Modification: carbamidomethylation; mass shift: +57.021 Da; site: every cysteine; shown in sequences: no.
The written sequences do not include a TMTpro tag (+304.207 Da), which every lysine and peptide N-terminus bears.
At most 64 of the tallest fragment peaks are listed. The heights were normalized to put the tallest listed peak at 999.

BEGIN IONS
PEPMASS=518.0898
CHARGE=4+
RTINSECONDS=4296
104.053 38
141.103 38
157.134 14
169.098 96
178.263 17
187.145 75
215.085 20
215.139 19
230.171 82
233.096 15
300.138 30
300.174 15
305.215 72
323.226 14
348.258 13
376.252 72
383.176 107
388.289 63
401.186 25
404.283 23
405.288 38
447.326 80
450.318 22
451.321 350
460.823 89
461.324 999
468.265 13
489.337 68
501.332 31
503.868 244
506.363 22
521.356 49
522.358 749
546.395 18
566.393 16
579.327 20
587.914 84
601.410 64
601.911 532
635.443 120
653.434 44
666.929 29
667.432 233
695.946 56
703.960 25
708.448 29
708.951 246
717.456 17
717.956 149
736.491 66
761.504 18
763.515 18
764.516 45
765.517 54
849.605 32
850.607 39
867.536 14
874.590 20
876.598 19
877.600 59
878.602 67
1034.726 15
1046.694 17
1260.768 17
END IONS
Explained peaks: y1 at 451.321; y2 at 522.358; y3 at 635.443; y4 at 736.491; y5 at 867.536; b1 at 376.252; b2 at 489.337; b3++ at 461.324; b4 at 1034.726; b5++ at 566.393; b6++ at 601.911; b7++ at 667.432; b8++ at 717.956; b8-H2O++ at 708.951; a1 at 348.258; internal-PA-CO at 141.103; internal-PA at 169.098; internal-TI-CO at 187.145; internal-MT-H2O at 215.085; internal-TI at 215.139; internal-MT at 233.096; internal-PAM at 300.138; internal-PAMT at 401.186; internal-LK at 546.395; M immonium at 104.053; intact tag at 305.215
Match: ALKIPAMTIAK, probability 0.99
Chemical formula: C77[13C]21H172N16[15N]6O22S | Monoisotopic mass: 2068.3264 Da | Error: +1.8 ppm | Matched intensity: 71% | Backbone bonds with an ion: 10 of 10 | Order not fixed by the main ion series: none

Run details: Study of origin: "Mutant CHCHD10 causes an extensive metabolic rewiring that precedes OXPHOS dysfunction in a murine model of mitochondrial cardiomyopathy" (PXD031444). The sample was obtained from Mus musculus. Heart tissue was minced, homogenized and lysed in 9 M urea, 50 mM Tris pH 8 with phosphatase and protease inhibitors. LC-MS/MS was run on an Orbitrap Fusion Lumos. Sample details: material: heart. Protease used: trypsin. Note that the data were acquired on Orbitrap Fusion Lumos with HCD fragmentation.